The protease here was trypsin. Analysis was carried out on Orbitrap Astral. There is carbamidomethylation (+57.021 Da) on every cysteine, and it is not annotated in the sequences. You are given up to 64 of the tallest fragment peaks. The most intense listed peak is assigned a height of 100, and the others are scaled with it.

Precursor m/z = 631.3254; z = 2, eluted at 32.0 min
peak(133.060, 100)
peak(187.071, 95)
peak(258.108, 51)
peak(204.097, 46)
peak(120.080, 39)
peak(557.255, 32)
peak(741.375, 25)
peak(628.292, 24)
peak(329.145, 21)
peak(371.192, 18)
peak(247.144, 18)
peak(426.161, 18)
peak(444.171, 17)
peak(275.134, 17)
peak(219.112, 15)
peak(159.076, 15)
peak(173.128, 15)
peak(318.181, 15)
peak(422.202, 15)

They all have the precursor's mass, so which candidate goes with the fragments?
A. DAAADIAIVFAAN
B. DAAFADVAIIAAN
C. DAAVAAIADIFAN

A, that is, DAAADIAIVFAAN. b and y ions matched to peaks: 11 for A, 5 for B and 4 for C.

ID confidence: very strong, 99%
Peak annotations:
| m/z | ion |
|---|---|
| 120.08 | immonium F |
| 133.06 | y1+ |
| 159.08 | a2+ |
| 187.07 | b2+ |
| 204.10 | y2+ |
| 219.11 | int FA |
| 247.14 | int VF |
| 258.11 | b3+ |
| 275.13 | y3+ |
| 318.18 | int VFA |
| 329.15 | b4+ |
| 371.19 | int AADI |
| 422.20 | y4+ |
| 426.16 | b5-H2O+ |
| 444.17 | b5+ |
| 557.26 | b6+ |
| 628.29 | b7+ |
| 741.38 | b8+ |